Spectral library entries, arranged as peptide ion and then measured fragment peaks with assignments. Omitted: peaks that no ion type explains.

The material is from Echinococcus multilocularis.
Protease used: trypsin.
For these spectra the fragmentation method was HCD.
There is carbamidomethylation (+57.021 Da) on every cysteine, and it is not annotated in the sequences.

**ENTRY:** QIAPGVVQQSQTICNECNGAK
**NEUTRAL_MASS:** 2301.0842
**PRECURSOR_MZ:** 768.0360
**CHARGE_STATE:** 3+
Peak  Mass  norm. int.  label
1  1381.58  0.137  y12
2  1294.55  0.082  y11
3  1277.53  0.081  y11-NH3
4  1166.49  0.349  y10
5  1065.44  0.344  y9
6  952.36  1.000  y8
7  935.33  0.188  y8-NH3
8  792.33  0.365  y7
9  678.28  0.189  y6
10  665.40  0.180  b7
11  647.39  0.153  b7-H2O
12  609.34  0.162  int(PGVVQQ)
13  566.33  0.356  b6
14  548.32  0.261  b6-H2O
15  532.22  0.083  y5-NH3
16  481.28  0.188  int(PGVVQ)
17  450.24  0.108  b5-NH3
18  404.12  0.114  int(CNE)
19  389.21  0.184  y4
20  356.19  0.088  int(VQQ)
21  353.22  0.245  int(PGVV)
22  325.19  0.128  int(APGV)
23  313.19  0.359  b3
24  295.18  0.316  b3-H2O
25  275.17  0.150  y3
26  275.08  0.094  int(CN)
27  257.12  0.150  int(QQ)
28  254.15  0.300  int(PGV)
29  242.15  0.374  b2
30  228.13  0.232  int(VQ)
31  225.12  0.084  b2-NH3
32  224.14  0.108  b2-H2O
33  216.10  0.168  int(QS)
34  214.15  0.542  a2
Confidence: 0.99

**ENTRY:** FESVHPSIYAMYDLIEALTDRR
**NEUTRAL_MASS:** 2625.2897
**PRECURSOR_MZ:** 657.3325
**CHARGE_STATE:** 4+
Peak  Mass  norm. int.  label
1  1131.54  0.146  b10
2  1060.50  0.162  b9
3  1014.02  1.000  y17 2+
4  1005.00  0.100  y17-H2O 2+
5  965.49  0.253  y16 2+
6  956.49  0.102  y16-H2O 2+
7  922.47  0.122  y15 2+ iso1
8  921.97  0.088  y15 2+
9  897.45  0.219  b8
10  879.43  0.132  b8-H2O
11  865.44  0.381  y14 2+
12  860.46  0.106  y7
13  843.43  0.186  y7-NH3
14  784.40  0.480  y13 2+ iso1
15  783.90  0.446  y13 2+
16  748.38  0.480  y12 2+
17  731.41  0.107  y6
18  722.03  0.089  y18 3+
19  714.39  0.087  y6-NH3
20  682.86  0.576  y11 2+
21  643.35  0.221  y5-NH3
22  601.34  0.358  y10 2+
23  600.28  0.223  b5
24  572.28  0.113  a5
25  543.82  0.567  y9 2+
26  487.27  0.122  y8 2+
27  453.21  0.108  int(ESVH)
28  366.21  0.117  y6 2+
29  331.22  0.638  y2
30  324.17  0.349  int(SVH)
31  314.19  0.088  y2-NH3
32  313.21  0.125  y2-H2O
33  306.16  0.332  int(SVH-H2O)
34  277.12  0.279  b2
35  249.12  0.744  a2
36  235.12  0.180  int(HP)
37  229.12  0.125  int(DL)
38  215.14  0.082  int(LT)
39  201.12  0.258  int(SI)
40  187.14  0.098  int(LT-CO)
41  185.09  0.110  int(PS)
42  183.11  0.152  int(SI-H2O)
Confidence: 0.99

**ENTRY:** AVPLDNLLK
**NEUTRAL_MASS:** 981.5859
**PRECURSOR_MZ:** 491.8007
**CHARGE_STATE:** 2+
Peak  Mass  norm. int.  label
1  812.49  0.067  y7
2  715.43  0.102  y6
3  602.35  0.091  y5
4  553.30  0.068  int(PLDNL)
5  487.32  0.041  y4
6  456.25  0.020  int(LDNL)
7  440.21  0.066  int(PLDN)
8  406.75  0.146  y7 2+
9  343.16  0.060  int(LDN)
10  326.17  0.035  int(PLD)
11  260.20  0.039  y2
12  171.11  0.079  b2
13  147.11  0.114  y1
14  143.12  0.285  a2
15  130.09  0.078  y1-NH3
16  129.10  0.126  y1-H2O
17  88.04  0.023  D immonium
18  86.10  1.000  L/I immonium
19  84.08  0.112  K-NH3 immonium
20  72.08  0.284  V immonium
21  70.07  0.456  P immonium
Confidence: 0.99

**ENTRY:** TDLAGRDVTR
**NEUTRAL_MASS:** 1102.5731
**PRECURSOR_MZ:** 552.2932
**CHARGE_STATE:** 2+
Peak  Mass  norm. int.  label
1  929.47  0.033  b9
2  870.48  0.054  y8-NH3
3  757.39  0.185  y7-NH3
4  729.36  0.164  b7
5  686.36  0.142  y6-NH3
6  614.33  0.022  b6
7  543.78  0.062  precursor-NH3 2+
8  543.29  0.047  precursor-H2O 2+
9  501.77  0.026  y9 2+
10  490.26  0.052  y4
11  444.26  1.000  y8 2+
12  435.74  0.024  y8-NH3 2+
13  379.20  0.029  y7-NH3 2+
14  375.23  0.218  y3
15  330.17  0.073  b3
16  276.17  0.027  y2
17  259.14  0.039  y2-NH3
18  229.12  0.027  int(DL)
19  217.08  0.186  b2
20  201.12  0.053  int(VT)
21  189.09  0.058  a2
22  185.13  0.032  int(LA)
23  175.12  0.338  y1
24  173.13  0.113  int(VT-CO)
25  158.09  0.026  y1-NH3
26  129.07  0.045  int(AG)
27  112.09  0.044  R-NH3 immonium
28  101.07  0.058  int(AG-CO)
29  86.10  0.335  L/I immonium
Confidence: 0.99

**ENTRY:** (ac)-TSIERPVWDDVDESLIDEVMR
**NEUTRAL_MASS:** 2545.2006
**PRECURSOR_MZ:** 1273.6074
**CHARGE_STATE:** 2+
Peak  Mass  norm. int.  label
1  2142.00  0.053  b18
2  2012.95  0.275  b17
3  1917.90  0.245  y16
4  1784.83  0.047  b15
5  1721.77  0.096  y14
6  1671.75  0.053  b14
7  1584.72  0.126  b13
8  1535.69  0.079  y13
9  1455.68  0.464  b12
10  1420.66  0.415  y12
11  1340.65  0.078  b11
12  1305.64  0.472  y11
13  1264.60  0.213  precursor-H2O 2+
14  1241.58  0.561  b10
15  1206.57  0.093  y10
16  1189.53  0.037  y10-NH3
17  1126.55  0.630  b9
18  1091.54  0.616  y9
19  1073.53  0.078  y9-H2O
20  1037.50  0.141  y17 2+
21  1028.99  0.048  y17-NH3 2+
22  1011.53  0.087  b8
23  962.50  0.206  y8
24  825.45  0.091  b7
25  797.45  0.054  a7
26  649.30  0.096  y5
27  632.27  0.045  y5-NH3
28  629.33  0.374  b5
29  601.33  0.065  a5
30  534.27  1.000  y4
31  516.26  0.068  y4-H2O
32  498.24  0.043  int(PVWD)
33  473.23  0.055  b4
34  405.23  0.193  y3
35  388.20  0.040  y3-NH3
36  344.18  0.102  b3
37  326.17  0.109  b3-H2O
38  316.19  0.038  a3
39  306.16  0.066  y2
40  289.13  0.155  y2-NH3
41  245.08  0.049  int(DE)
42  229.12  0.040  int(ID)
43  213.09  0.077  b2-H2O
44  201.12  0.049  int(SI)
45  175.12  0.368  y1
Confidence: 0.99

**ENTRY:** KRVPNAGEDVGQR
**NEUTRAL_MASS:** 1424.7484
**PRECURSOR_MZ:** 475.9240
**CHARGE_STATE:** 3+
Peak  Mass  norm. int.  label
1  831.39  0.238  y8
2  760.36  0.742  y7
3  742.34  0.147  y7-H2O
4  723.42  0.143  b7
5  703.33  0.307  y6
6  685.33  0.122  y6-H2O
7  595.37  0.218  b5
8  578.34  0.306  b5-NH3
9  574.29  1.000  y5
10  484.25  0.279  b9 2+
11  459.27  0.979  y4
12  426.74  0.161  b8 2+
13  418.23  0.148  b8-NH3 2+
14  362.22  0.164  b7 2+
15  360.20  0.902  y3
16  353.70  0.161  b7-NH3 2+
17  325.19  0.192  b6-NH3 2+
18  289.67  0.347  b5-NH3 2+
19  286.15  0.122  y2-NH3
20  268.18  0.129  b2-NH3
21  212.10  0.143  int(PN)
22  187.07  0.147  int(GE)
23  175.12  0.710  y1
24  159.08  0.174  int(GE-CO)
25  158.09  0.142  y1-NH3
26  129.07  0.172  int(AG)
27  102.06  0.465  E immonium
28  101.07  0.145  Q immonium
Confidence: 0.99